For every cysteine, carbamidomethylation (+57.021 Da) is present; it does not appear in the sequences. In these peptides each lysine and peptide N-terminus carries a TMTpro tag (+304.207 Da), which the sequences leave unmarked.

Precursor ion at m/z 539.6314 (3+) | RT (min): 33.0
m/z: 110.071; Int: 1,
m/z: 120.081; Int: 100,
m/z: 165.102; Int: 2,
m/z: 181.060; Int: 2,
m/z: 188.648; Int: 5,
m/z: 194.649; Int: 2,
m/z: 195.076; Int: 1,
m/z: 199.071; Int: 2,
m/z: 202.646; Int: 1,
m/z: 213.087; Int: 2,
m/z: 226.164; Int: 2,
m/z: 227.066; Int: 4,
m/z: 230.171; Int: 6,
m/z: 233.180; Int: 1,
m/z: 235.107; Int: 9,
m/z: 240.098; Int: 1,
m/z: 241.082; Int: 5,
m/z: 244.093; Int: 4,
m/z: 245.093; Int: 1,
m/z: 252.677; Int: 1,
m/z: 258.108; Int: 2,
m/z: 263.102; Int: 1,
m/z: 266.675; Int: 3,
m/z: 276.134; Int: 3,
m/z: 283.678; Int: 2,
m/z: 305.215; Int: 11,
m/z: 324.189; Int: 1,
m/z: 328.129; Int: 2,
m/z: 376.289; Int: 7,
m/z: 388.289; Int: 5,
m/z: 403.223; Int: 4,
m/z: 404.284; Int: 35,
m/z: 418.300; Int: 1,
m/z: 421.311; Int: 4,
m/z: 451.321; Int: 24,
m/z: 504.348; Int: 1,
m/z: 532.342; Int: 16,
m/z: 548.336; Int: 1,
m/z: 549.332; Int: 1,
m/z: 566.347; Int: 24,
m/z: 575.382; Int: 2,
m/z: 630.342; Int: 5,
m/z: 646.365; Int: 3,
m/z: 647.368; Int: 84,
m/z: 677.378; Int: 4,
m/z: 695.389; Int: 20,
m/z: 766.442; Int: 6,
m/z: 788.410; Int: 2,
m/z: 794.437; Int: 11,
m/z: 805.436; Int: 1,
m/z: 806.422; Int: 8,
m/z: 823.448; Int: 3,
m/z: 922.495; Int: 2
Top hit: VQDFQEDK - confident, 99%
Formula: C59[13C]14H115N13[15N]4O23; Mass error: +1.3 ppm; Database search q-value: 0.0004; Protein match: Phytanoyl-CoA dioxygenase, peroxisomal (PHYH, O14832); Location: 121-128; Organism: Homo sapiens; Precursor neutral mass: 1615.872 Da
Assignments: 451.32 -> y1 | 226.16 -> y1++ | 566.35 -> y2 | 283.68 -> y2++ | 695.39 -> y3 | 823.45 -> y4 | 404.28 -> b1 | 532.34 -> b2 | 647.37 -> b3 | 794.44 -> b4 | 922.50 -> b5 | 548.34 -> y2-H2O | 677.38 -> y3-H2O | 805.44 -> y4-H2O | 806.42 -> y4-NH3 | 403.22 -> y4-H2O++ | 630.34 -> b3-NH3 | 376.29 -> a1 | 504.35 -> a2 | 766.44 -> a4 | 235.11 -> int(DF-CO) | 240.10 -> int(QE-H2O) | 244.09 -> int(QD) | 258.11 -> int(QE) | 263.10 -> int(DF) | 276.13 -> int(FQ) | 120.08 -> immonium F | 305.22 -> intact tag

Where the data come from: This sample is of Homo sapiens origin. Conditions of this sample: material: cells. Digestion protease: trypsin. Method used for fragmentation: HCD.